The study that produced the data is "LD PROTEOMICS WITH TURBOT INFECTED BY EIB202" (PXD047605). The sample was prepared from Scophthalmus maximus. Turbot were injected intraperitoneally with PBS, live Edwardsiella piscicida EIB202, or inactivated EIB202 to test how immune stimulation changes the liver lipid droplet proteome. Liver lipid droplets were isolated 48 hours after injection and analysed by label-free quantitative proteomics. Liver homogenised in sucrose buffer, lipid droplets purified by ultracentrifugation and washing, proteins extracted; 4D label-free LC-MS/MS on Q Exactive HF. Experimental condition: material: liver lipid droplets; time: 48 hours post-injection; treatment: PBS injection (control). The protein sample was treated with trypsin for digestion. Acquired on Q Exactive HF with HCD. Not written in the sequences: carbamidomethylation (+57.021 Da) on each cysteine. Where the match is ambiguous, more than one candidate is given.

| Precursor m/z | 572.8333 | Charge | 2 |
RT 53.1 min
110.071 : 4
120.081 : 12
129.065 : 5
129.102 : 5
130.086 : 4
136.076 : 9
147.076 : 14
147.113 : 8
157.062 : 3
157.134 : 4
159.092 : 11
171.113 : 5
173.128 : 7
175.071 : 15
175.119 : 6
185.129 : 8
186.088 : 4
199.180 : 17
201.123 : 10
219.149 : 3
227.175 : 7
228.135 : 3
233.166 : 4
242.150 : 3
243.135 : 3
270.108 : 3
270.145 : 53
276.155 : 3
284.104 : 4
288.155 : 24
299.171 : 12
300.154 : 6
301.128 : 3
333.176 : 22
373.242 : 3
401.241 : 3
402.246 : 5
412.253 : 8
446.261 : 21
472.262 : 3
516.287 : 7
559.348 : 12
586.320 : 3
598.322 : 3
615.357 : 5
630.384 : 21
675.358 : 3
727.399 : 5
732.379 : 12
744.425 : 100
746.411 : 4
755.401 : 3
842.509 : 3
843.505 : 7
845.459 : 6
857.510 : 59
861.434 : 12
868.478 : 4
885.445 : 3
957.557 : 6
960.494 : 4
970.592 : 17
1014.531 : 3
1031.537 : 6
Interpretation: SSLINAIIGEK - confident, 99%
Modified residues: none
Calculated monoisotopic mass: 1143.6499 Da
Matched intensity: 74%
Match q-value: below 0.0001
Order not fixed by the main ion series: none
Fragment ions:
147.113 → y_1
276.155 → y_2
333.176 → y_3
446.261 → y_4
559.348 → y_5
630.384 → y_6
744.425 → y_7
857.510 → y_8
970.592 → y_9
175.071 → b_2
288.155 → b_3
401.241 → b_4
586.320 → b_6
129.102 → y_1-H2O
130.086 → y_1-NH3
727.399 → y_7-NH3
157.062 → b_2-H2O
270.145 → b_3-H2O
147.076 → a_2
373.242 → a_4
157.134 → AI-CO internal
171.113 → IG internal
173.128 → SL-CO internal
185.129 → AI internal
186.088 → NA internal
199.180 → LI-CO internal
201.123 → SL internal
227.175 → LI internal
228.135 → IN internal
299.171 → INA internal
300.154 → IGE internal
412.253 → LINA internal